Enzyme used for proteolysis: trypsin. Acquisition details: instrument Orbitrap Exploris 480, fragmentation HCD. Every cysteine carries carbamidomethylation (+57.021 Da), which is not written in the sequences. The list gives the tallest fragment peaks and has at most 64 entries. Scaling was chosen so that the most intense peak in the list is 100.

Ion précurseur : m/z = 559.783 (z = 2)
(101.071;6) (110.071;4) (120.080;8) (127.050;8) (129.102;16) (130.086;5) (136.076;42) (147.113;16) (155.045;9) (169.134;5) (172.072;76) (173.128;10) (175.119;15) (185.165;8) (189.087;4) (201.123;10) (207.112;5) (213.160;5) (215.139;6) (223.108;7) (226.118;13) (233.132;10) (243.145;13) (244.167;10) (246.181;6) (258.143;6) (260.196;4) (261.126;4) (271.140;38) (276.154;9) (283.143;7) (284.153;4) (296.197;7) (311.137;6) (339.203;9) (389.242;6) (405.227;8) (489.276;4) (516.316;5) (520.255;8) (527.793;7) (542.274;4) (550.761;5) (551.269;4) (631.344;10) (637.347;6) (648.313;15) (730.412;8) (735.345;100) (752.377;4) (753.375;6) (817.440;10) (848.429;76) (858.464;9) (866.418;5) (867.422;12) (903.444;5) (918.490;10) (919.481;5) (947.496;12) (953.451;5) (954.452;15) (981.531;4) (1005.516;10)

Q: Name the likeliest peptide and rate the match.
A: GNVLSQDMVR
Confidence in the match: very strong
Other candidates: -

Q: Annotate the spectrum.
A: 175.119 -> y1 | 405.227 -> y3 | 520.255 -> y4 | 648.313 -> y5 | 735.345 -> y6 | 848.429 -> y7 | 947.496 -> y8 | 172.072 -> b2 | 271.140 -> b3 | 155.045 -> b2-NH3 | 243.145 -> a3 | 551.269 -> p-NH3++ | 173.128 -> LS-CO internal | 185.165 -> VL-CO internal | 201.123 -> LS internal | 213.160 -> VL internal | 101.071 -> imm Q

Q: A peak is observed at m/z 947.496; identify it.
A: m/z 947.496: y8, the last 8 residues (VLSQDMVR), charge 1+.

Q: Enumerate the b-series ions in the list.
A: b2 and b3.

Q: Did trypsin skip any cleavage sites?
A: Missed sites: 0.